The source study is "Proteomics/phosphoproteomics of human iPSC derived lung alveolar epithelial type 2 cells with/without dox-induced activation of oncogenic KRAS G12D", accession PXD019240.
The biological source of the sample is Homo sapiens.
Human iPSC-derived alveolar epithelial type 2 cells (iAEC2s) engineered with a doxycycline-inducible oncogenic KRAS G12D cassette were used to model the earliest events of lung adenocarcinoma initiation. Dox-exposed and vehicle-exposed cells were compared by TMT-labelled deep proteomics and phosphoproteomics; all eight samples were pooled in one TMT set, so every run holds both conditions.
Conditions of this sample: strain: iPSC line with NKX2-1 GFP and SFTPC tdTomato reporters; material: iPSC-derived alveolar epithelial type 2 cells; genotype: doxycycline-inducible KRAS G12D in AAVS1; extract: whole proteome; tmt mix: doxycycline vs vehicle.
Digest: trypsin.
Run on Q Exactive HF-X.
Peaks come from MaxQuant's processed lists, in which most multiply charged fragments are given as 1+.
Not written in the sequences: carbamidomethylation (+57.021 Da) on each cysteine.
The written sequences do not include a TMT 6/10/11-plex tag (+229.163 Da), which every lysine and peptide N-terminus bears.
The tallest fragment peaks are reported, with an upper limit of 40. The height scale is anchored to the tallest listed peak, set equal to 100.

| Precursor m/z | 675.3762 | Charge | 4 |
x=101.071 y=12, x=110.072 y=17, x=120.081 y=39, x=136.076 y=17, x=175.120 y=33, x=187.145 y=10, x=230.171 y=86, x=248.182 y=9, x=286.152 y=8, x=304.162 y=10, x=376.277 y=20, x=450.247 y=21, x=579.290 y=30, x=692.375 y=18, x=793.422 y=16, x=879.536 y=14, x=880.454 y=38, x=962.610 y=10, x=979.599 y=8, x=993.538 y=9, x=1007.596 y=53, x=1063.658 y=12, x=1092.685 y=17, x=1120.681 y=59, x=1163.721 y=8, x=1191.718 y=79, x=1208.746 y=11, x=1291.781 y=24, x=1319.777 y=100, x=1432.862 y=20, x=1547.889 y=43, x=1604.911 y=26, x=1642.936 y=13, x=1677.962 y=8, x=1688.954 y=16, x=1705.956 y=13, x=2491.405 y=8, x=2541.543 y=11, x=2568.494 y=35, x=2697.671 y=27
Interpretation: YEKQLAQIDGTLSTIEFQR (0.99)
PTMs: only the fixed ones; Calculated mass: 2697.4743 Da; Precursor error: +0.5 ppm; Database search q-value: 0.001; From protein: Charged multivesicular body protein 4b (CHMP4B, Q9H444); Neutral mass: 2697.476 Da
Peak labels: 101.071 is imm(Q), 120.081 is imm(F), 136.076 is imm(Y), 175.120 is y1, 230.171 is whole tag, 286.152 is y2-NH3, 450.247 is y3, 579.290 is y4, 692.375 is y5, 793.422 is y6, 879.536 is b3, 880.454 is y7, 979.599 is a4, 993.538 is y8, 1007.596 is b4, 1092.685 is a5, 1120.681 is b5, 1163.721 is a6, 1191.718 is b6, 1291.781 is a7, 1319.777 is b7, 1432.862 is b8, 1547.889 is b9, 1604.911 is b10, 1677.962 is a11, 1705.956 is b11